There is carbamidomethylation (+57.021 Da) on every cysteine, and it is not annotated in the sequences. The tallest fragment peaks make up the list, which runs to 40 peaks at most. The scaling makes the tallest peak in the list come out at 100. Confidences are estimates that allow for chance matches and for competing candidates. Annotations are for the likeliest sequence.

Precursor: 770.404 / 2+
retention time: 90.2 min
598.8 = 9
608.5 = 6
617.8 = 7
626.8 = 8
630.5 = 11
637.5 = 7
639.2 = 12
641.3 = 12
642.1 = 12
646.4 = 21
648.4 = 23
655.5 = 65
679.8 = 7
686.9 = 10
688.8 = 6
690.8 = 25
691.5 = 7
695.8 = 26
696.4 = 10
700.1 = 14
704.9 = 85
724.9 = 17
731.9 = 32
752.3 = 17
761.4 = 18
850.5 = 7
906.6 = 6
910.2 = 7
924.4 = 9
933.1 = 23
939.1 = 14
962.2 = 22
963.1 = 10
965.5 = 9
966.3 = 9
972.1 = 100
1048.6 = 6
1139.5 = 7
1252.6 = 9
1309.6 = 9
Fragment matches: 704.9 [b15^2 or y15-H2O^2], 655.5 [b14^2], 761.4 [prec-H2O^2], 1252.6 [b13], 1309.6 [b14], 965.5 [b10], 626.8 [b13^2 or y13-H2O^2], 1139.5 [b12], 850.5 [b9]
Call: IGVEGGHSIDSSLGVL
Conf.: 90%
Formula: C66H110N18O24; Calculated monoisotopic mass: 1538.7940 Da; Intensity explained: 30%; Bond coverage: 5 of 15; Measured neutral mass: 1538.793 Da; Residues the ladder does not order: I1-I9, V15-L16

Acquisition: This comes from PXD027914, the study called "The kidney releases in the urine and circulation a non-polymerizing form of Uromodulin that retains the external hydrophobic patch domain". Sample organism: Homo sapiens. Conditions of this sample: method: Orbitrap Fusion Lumos, chymotrypsin digest, CID. Proteins were proteolysed with chymotrypsin. Peptides were fragmented with CID. Expect fragment mass errors of up to 0.5 m/z.